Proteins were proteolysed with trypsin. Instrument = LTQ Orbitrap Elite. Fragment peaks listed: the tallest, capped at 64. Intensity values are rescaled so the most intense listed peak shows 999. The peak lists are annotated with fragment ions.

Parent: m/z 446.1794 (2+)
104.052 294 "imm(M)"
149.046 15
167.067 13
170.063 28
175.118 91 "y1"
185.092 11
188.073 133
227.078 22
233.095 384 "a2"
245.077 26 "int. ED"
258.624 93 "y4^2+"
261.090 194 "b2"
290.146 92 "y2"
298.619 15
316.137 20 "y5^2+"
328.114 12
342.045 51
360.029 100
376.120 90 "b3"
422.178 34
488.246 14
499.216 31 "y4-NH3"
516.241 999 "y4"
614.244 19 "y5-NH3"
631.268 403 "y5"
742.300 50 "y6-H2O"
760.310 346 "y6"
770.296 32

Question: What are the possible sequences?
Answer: MEDPEDR
Estimated confidence: 0.98